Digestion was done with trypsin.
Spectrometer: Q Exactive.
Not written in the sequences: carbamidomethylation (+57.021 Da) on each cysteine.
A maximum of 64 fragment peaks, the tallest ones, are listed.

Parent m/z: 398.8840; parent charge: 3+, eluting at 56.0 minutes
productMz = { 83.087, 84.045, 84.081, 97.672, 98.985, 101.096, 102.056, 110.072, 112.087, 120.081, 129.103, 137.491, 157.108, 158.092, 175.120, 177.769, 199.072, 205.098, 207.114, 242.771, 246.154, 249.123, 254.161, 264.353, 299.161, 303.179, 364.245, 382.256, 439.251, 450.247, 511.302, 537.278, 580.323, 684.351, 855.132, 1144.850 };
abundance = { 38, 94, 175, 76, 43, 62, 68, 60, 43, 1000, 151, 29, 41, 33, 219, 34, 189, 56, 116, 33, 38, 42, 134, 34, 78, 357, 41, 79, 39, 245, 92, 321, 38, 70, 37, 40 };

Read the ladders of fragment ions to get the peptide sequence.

Since the precursor at m/z 398.8840 has charge 3+, its neutral mass is 1193.630 Da.

y ions read from the C-terminal end; the starting point is water plus a proton (19.018):
y1 175.120: +156.102 = R
y2 246.154: +71.034 = A
y3 303.179: +57.025 = G
y4 450.247: +147.068 = F
y5 537.278: +87.031 = S
y6 684.351: +147.073 = F
The gap from the last y ion to the whole peptide (MH+) is 510.29, which corresponds to a gap that this step does not resolve

From the N-terminus, the b series, with one proton (1.007) as its origin:
b2 254.161: +253.154 = a gap that fits P + R (order open)
b3 382.256: +128.095 = K
b4 511.302: +129.046 = E

So far the sequence reads [253.154 Da]KEFSFGAR, with masses in place of the unread parts.

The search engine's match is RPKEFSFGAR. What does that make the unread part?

253.154 = RP (calculated 253.154)
Peptide mass: 1193.631 Da (calculated).

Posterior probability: 99%
Peak labels: imm F 120.081; y3 303.179; y5 537.278; y4 450.247; y1 175.120; imm K-NH3 84.081; b2 254.161; imm E-H2O 84.045; b4 511.302; b3 382.256; y6 684.351; imm E 102.056; FG internal 205.098; imm R-NH3 112.087; y1-H2O 157.108; b3-H2O 364.245; y2 246.154; y1-NH3 158.092